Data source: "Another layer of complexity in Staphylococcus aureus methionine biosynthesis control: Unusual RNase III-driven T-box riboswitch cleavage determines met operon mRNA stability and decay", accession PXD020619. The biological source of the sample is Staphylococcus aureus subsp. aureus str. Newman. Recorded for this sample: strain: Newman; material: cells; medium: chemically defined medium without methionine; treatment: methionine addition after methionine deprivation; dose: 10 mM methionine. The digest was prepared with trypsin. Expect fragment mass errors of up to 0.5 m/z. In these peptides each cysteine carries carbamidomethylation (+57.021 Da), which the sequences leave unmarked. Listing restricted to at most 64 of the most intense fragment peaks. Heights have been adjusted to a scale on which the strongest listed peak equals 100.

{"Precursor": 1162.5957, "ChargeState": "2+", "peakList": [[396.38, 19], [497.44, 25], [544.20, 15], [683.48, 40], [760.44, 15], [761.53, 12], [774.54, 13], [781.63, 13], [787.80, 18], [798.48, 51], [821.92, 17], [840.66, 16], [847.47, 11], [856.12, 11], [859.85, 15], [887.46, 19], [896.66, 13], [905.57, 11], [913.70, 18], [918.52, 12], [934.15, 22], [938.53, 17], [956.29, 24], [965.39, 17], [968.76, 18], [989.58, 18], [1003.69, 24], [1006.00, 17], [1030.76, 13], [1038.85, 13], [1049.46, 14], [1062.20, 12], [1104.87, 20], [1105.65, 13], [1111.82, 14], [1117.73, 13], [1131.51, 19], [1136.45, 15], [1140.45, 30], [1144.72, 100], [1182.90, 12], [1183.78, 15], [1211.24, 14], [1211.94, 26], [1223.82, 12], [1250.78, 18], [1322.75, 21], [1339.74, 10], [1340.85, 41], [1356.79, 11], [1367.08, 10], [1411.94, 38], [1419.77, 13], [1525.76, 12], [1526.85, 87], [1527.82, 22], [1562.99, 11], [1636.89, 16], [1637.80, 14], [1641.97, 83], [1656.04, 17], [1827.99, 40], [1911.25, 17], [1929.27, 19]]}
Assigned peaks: y4 = 396.38, y5 = 497.44, y7 = 683.48, a7 = 774.54, y8-NH3 = 781.63, y8 = 798.48, y9-NH3 = 896.66, y9 = 913.70, b8 = 968.76, b10 = 1211.94, b11-H2O = 1322.75, y13-NH3 = 1339.74, b11 = 1340.85, y13 = 1356.79, b12 = 1411.94, b13 = 1526.85, b13 isotope = 1527.82, y15 = 1636.89, y15 isotope = 1637.80, b14 = 1641.97, b16 = 1827.99, b17 = 1929.27
Candidates:
1) YQALLVNR(+10)NEEADDSVTIAGK(+8) (0.99)
Modifications: a heavy SILAC label on R8 and a heavy SILAC label on K21
Formula: C86[13C]12H160N22[15N]6O36
Monoisotopic mass: 2323.1775 Da
Error: -0.3 ppm
Share of listed intensity explained: 46%
Bonds covered: 9 of 20
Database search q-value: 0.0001